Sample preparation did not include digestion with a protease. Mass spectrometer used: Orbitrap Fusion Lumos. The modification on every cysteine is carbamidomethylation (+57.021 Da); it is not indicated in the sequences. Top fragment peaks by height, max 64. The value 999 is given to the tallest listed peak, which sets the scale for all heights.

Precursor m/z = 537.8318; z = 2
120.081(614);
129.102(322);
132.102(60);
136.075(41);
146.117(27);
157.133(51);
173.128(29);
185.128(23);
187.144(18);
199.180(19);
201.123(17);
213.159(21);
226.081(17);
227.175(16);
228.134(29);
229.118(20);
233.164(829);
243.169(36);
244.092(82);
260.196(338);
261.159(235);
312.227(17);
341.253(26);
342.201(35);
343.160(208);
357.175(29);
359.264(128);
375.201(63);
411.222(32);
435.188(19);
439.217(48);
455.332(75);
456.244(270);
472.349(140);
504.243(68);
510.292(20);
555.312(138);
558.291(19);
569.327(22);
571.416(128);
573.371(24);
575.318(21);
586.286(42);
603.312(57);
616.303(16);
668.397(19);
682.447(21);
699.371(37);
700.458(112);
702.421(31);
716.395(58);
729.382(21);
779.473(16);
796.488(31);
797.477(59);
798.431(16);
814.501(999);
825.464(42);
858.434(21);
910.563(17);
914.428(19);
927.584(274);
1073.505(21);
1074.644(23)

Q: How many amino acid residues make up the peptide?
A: Residue count: 9.

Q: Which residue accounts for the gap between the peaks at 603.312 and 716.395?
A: Observed 113.083, residue mass 113.084, matched to leucine or isoleucine (L/I).

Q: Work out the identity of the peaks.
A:
| m/z | ion |
|---|---|
| 132.102 | y1 |
| 260.196 | y2 |
| 359.264 | y3 |
| 472.349 | y4 |
| 571.416 | y5 |
| 700.458 | y6 |
| 814.501 | y7 |
| 927.584 | y8 |
| 261.159 | b2 |
| 375.201 | b3 |
| 504.243 | b4 |
| 603.312 | b5 |
| 716.395 | b6 |
| 243.169 | y2-NH3 |
| 341.253 | y3-H2O |
| 682.447 | y6-H2O |
| 796.488 | y7-H2O |
| 797.477 | y7-NH3 |
| 910.563 | y8-NH3 |
| 586.286 | b5-NH3 |
| 699.371 | b6-NH3 |
| 798.431 | b7-NH3 |
| 233.164 | a2 |
| 575.318 | a5 |
| 201.123 | int EV-CO |
| 213.159 | int VL |
| 226.081 | int NE-H2O |
| 228.134 | int LN |
| 229.118 | int EV |
| 244.092 | int NE |
| 312.227 | int VLV |
| 342.201 | int EVL |
| 343.160 | int NEV |
| 357.175 | int LNE |
| 456.244 | int LNEV |
| 120.081 | F immonium |

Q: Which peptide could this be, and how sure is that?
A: FLNEVLVKL
Confidence: 0.99

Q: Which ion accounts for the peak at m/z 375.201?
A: m/z 375.201 represents b3, namely the first 3 residues (FLN), charge 1+.

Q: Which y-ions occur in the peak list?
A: y1, y2, y3, y4, y5, y6, y7 and y8.

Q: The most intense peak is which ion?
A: It is y7 at m/z 814.501: the last 7 residues (NEVLVKL), charge 1+.

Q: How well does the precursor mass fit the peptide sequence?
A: Compared with the calculated m/z (537.8315), the error amounts to +0.5 ppm.